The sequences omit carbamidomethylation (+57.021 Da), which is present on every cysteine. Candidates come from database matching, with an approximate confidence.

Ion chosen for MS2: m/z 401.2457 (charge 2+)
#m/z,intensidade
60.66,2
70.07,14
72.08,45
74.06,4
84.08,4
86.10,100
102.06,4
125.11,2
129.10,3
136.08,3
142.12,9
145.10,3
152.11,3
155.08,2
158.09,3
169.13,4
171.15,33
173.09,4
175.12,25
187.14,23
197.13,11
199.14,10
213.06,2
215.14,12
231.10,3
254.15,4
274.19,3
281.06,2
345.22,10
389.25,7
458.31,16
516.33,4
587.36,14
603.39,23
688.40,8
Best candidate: LTELGIR
P(correct): 90%
Mods: none; Elemental formula: C35H64N10O11; Monoisotopic mass: 800.4756 Da; Intensity explained: 56%; Bond coverage: 5 of 6; Residues the ladder does not order: G5-I6
Peak annotations: 74.06 imm. T, 86.10 imm. L/I, 102.06 imm. E, 158.09 y1-NH3, 175.12 y1, 187.14 a2, 197.13 b2-H2O, 215.14 b2, 231.10 internal-TE, 345.22 y3, 458.31 y4, 587.36 y5, 688.40 y6

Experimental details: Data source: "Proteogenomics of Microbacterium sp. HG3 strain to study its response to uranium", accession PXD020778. The sample originates from Microbacterium sp. The sample: strain: HG3. Enzymatic digestion was performed using trypsin. The instrument used was Q Exactive HF.